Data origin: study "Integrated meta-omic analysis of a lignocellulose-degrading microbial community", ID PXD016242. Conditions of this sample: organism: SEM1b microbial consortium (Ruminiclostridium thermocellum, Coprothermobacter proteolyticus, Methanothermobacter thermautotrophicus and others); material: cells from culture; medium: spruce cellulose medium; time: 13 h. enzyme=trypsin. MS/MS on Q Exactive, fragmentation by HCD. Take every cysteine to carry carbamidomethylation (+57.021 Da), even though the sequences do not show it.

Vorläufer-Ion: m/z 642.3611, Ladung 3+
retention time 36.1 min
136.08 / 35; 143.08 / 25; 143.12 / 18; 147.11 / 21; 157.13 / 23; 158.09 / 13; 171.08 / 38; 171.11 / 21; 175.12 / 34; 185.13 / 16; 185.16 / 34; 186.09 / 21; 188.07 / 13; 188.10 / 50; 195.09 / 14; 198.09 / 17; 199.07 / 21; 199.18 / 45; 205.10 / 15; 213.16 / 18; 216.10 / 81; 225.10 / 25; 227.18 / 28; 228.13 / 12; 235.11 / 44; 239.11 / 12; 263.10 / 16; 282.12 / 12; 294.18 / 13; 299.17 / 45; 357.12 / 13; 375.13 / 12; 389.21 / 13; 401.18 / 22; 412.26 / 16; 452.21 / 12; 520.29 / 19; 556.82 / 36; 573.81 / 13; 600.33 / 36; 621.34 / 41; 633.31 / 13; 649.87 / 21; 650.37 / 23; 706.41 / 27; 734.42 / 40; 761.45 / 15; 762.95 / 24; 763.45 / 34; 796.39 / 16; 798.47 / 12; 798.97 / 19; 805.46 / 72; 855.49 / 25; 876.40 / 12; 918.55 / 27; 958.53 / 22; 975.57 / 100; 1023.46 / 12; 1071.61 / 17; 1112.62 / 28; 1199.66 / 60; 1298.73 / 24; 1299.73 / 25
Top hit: NTNALLVSHGIAITTMLR [firm]
Mods: none | Monoisotopic mass: 1924.0564 Da | Precursor error: +2.6 ppm | Intensity explained: 75% | Cleavages seen: 14 of 17 | Protein match: phosphoglycerate mutase (2,3-diphosphoglycerate-dependent) (COPRO5265_1323, B5YA27) | Measured neutral mass: 1924.061 Da
Explained peaks: {"175.12": "y1", "520.29": "y4", "621.34": "y5", "734.42": "y6", "805.46": "y7", "918.55": "y8", "975.57": "y9", "1112.62": "y10", "556.82": "y10²⁺", "1199.66": "y11", "600.33": "y11²⁺", "1298.73": "y12", "649.87": "y12²⁺", "706.41": "y13²⁺", "762.95": "y14²⁺", "798.47": "y15²⁺", "855.49": "y16²⁺", "216.10": "b2", "401.18": "b4", "158.09": "y1-NH3", "198.09": "b2-H2O", "199.07": "b2-NH3", "188.10": "a2", "143.12": "GI-CO internal", "157.13": "AL-CO internal", "171.11": "GI internal", "185.13": "AL internal", "185.16": "LV-CO internal", "186.09": "NA internal", "195.09": "HG internal", "199.18": "LL-CO internal", "213.16": "LV internal", "225.10": "SH internal", "227.18": "LL internal", "282.12": "SHG internal", "299.17": "NAL internal", "412.26": "NALL internal", "650.37": "y12²⁺ M+1", "763.45": "y14²⁺ M+1", "798.97": "y15²⁺ M+1", "1299.73": "y12 M+1"}